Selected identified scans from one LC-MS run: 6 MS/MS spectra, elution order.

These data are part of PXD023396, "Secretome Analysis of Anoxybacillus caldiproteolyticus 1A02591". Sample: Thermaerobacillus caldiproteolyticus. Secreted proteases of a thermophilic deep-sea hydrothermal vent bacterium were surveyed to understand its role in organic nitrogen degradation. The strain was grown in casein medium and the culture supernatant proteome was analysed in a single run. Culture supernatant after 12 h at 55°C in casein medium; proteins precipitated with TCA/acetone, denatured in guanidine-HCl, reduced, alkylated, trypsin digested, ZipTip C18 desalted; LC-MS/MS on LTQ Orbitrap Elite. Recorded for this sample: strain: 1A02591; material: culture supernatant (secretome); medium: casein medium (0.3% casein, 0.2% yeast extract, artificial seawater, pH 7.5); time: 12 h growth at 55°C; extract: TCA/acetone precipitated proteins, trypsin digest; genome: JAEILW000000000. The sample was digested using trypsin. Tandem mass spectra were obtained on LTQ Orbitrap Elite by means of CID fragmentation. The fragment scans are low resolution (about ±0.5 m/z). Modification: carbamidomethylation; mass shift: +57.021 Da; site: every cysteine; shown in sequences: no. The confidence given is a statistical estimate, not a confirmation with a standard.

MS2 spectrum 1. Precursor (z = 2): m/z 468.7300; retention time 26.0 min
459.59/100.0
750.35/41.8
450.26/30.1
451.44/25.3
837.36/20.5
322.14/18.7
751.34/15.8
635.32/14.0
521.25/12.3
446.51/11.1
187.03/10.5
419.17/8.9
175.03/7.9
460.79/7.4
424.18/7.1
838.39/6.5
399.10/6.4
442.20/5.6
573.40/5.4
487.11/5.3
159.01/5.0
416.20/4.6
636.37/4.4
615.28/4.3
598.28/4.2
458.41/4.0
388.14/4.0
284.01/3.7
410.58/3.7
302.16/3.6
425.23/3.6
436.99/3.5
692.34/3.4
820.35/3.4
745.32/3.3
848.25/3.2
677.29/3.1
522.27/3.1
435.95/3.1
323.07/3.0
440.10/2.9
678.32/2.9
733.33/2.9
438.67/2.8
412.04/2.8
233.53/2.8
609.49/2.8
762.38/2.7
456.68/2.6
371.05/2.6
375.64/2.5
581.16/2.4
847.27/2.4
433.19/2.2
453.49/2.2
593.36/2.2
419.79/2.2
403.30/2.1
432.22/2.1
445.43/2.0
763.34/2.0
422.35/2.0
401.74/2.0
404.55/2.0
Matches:
1. VSDNAQFR (99%)
Explained intensity: 71%
Assigned peaks: {"a2": 159.01, "y1": 175.03, "b2": 187.03, "b3-18": 284.01, "b3": 302.16, "y2": 322.14, "a4": 388.14, "b4-17": 399.10, "b4": 416.20, "y7(2+)": 419.17, "y3-18": 432.22, "y3-17": 433.19, "y3": 450.26, "parent-18(2+)": 459.59, "b5": 487.11, "y4": 521.25, "y4 13C": 522.27, "b6-17": 598.28, "b6": 615.28, "y5": 635.32, "y5 13C": 636.37, "y6-17": 733.33, "b7-17": 745.32, "y6": 750.35, "y6 13C": 751.34, "b7": 762.38, "y7-17": 820.35, "y7": 837.36, "y7 13C": 838.39}

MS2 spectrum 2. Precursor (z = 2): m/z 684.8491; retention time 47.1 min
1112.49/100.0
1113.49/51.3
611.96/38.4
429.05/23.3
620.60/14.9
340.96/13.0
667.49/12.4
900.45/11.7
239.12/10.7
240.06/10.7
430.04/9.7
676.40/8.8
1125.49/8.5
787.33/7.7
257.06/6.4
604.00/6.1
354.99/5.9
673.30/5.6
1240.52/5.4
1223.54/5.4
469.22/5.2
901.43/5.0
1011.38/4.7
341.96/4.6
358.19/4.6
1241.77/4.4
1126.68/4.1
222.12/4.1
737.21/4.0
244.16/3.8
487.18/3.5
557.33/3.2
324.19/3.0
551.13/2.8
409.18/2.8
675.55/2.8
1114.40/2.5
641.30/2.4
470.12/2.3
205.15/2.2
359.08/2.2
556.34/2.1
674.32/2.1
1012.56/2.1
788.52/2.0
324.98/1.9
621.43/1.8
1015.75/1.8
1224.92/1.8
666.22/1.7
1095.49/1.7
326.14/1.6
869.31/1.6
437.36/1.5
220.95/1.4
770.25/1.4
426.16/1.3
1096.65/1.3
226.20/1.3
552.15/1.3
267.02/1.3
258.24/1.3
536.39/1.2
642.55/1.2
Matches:
1. KQPDLNWENPK (99%)
Explained intensity: 64%
Assigned peaks: {"b2-18": 239.12, "y2": 244.16, "b2": 257.06, "y3": 358.19, "y4": 487.18, "b10(2+) or y10-18(2+)": 611.96, "y10(2+)": 620.60, "y5": 673.30, "y5 13C": 674.32, "y6": 787.33, "y6 13C": 788.52, "y7": 900.45, "y7 13C": 901.43, "b8": 1011.38, "b8 13C": 1012.56, "y9": 1112.49, "y9 13C": 1113.49, "b9": 1125.49, "b9 13C": 1126.68, "y10-17": 1223.54, "y10": 1240.52}

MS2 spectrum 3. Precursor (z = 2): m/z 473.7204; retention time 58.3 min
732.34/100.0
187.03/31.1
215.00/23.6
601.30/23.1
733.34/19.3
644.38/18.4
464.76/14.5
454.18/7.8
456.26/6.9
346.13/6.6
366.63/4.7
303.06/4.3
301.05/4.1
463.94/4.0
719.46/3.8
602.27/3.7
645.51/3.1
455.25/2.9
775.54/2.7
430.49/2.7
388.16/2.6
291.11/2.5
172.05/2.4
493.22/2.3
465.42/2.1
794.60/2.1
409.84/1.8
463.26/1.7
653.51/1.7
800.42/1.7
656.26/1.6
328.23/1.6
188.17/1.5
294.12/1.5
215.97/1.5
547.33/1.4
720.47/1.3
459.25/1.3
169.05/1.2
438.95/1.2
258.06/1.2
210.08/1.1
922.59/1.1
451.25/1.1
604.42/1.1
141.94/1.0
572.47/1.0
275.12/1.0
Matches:
1. DVMFYGSK (99%)
Explained intensity: 75%
Assigned peaks: {"a2": 187.03, "b2": 215.00, "y3": 291.11, "y5(2+)": 301.05, "b3": 346.13, "y6(2+)": 366.63, "y4": 454.18, "y4 13C": 455.25, "parent-18(2+)": 464.76, "b4": 493.22, "y5": 601.30, "y5 13C": 602.27, "b5": 656.26, "y6": 732.34, "y6 13C": 733.34}

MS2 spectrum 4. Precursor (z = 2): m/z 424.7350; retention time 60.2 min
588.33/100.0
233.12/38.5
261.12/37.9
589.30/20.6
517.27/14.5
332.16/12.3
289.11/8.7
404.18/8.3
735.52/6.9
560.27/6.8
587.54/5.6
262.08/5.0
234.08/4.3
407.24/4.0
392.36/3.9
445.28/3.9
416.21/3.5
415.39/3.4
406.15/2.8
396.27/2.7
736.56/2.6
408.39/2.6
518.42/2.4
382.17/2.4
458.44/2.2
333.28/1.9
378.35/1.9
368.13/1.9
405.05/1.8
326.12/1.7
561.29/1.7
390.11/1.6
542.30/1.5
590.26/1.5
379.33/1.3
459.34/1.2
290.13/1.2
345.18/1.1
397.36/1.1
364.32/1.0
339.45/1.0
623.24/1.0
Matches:
1. IFALDNR (99%)
Explained intensity: 81%
Assigned peaks: {"a2": 233.12, "b2": 261.12, "y2": 289.11, "b3": 332.16, "y3": 404.18, "y3 13C": 405.05, "b4": 445.28, "y4": 517.27, "y4 13C": 518.42, "b5": 560.27, "b5 13C": 561.29, "y5": 588.33, "y5 13C": 589.30, "y6": 735.52, "y6 13C": 736.56}

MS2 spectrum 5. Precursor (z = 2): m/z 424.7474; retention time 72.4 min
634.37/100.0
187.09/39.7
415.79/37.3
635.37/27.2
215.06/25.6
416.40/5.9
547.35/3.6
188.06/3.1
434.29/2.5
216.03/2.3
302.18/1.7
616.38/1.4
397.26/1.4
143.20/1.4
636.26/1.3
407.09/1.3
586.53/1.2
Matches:
1. TLSITWK (98%)
Explained intensity: 94%
Assigned peaks: {"a2": 187.09, "b2": 215.06, "b3": 302.18, "b4-18": 397.26, "parent-18(2+)": 415.79, "y3": 434.29, "y4": 547.35, "y5-18": 616.38, "y5": 634.37, "y5 13C": 635.37}

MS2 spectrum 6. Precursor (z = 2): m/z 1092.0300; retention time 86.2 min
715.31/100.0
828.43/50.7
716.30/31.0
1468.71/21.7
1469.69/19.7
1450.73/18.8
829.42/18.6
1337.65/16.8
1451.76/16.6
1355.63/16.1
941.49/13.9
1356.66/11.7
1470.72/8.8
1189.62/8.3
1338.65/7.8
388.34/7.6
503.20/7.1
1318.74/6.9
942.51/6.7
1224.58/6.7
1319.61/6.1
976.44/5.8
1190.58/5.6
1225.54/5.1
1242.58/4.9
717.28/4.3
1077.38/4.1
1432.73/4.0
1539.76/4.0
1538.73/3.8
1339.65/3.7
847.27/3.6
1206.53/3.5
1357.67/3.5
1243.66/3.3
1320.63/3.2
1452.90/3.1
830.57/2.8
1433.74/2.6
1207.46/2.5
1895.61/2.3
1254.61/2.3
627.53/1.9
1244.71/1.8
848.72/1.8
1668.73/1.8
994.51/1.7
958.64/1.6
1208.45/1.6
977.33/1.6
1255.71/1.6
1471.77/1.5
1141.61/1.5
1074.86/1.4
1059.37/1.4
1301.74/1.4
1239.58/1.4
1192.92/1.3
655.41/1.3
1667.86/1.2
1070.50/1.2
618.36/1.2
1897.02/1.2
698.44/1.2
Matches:
1. TLATEEGYETFIIPDDVGGR (99%)
Explained intensity: 83%
Assigned peaks: {"y4": 388.34, "y5": 503.20, "y6": 618.36, "y7": 715.31, "y7 13C": 716.30, "y8": 828.43, "y8 13C": 829.42, "b8-18": 847.27, "y9": 941.49, "y9 13C": 942.51, "b9-18": 976.44, "b9-18 13C": 977.33, "b10-18": 1077.38, "y11": 1189.62, "y11 13C": 1190.58, "b11-18": 1224.58, "b11": 1242.58, "b11 13C": 1243.66, "y12": 1318.74, "y12 13C": 1319.61, "b12-18": 1337.65, "b12": 1355.63, "b12 13C": 1356.66, "b13-18": 1450.73, "b13-18 13C": 1451.76, "b13": 1468.71, "b13 13C": 1469.69, "y14": 1538.73, "y14 13C": 1539.76}